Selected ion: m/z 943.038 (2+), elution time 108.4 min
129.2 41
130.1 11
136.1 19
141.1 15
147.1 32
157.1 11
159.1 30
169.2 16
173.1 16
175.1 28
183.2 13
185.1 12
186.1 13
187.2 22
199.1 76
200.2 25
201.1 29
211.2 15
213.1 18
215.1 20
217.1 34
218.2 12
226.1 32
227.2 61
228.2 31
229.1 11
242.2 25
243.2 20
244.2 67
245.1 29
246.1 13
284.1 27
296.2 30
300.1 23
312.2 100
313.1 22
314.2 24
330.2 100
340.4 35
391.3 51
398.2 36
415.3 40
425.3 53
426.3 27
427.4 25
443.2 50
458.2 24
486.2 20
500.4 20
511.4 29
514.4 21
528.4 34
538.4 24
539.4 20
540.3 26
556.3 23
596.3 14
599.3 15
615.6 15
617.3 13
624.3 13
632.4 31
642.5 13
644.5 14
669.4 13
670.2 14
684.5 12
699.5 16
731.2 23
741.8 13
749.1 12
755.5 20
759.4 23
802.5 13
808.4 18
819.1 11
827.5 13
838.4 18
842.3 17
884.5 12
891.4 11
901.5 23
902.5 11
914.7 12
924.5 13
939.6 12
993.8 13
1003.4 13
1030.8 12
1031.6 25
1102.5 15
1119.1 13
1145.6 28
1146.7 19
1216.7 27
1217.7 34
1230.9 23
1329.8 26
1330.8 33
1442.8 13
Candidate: ESLILLADEGLVQIFPK (99%)
PTMs: none
Molecular formula: C88H145N19O26
Calculated monoisotopic mass: 1884.0608 Da
Matched intensity: 43%
Protein match: GntR family transcriptional regulator (MSMEI_2837, I7G7S7)
Protein positions: 50-66
Neutral mass: 1884.061 Da
Order taken from the database: E1-S2, D8-E9, G10-V12, Q13-I14
Annotated peaks:
- 129.2: y1-H2O+
- 147.1: y1+
- 199.1: b2-H2O+
- 217.1: b2+
- 226.1: y2-H2O+
- 227.2: y2-NH3+
- 244.2: y2+
- 312.2: b3-H2O+
- 330.2: b3+
- 391.3: y3+
- 415.3: a4+
- 425.3: b4-H2O+
- 443.2: b4+
- 528.4: a5+
- 538.4: b5-H2O+
- 556.3: b5+
- 632.4: y5+
- 669.4: b6+
- 827.5: y7-NH3+ or a8+
- 884.5: y8-NH3+
- 901.5: y8+
- 902.5: y8+ isotope
- 1145.6: y10+
- 1146.7: y10+ isotope
- 1216.7: y11+
- 1329.8: y12+
- 1442.8: y13+

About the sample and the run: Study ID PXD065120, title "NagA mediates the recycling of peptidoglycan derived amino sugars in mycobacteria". Species of origin: Mycolicibacterium smegmatis. Sample conditions: material: whole cells; medium: Middlebrook 7H9; time: mid-exponential phase (OD600 0.8); genotype: wild type. The proteins were cleaved with trypsin. Tandem mass spectra were obtained on Orbitrap Fusion. Fragment m/z values are accurate only to about 0.5.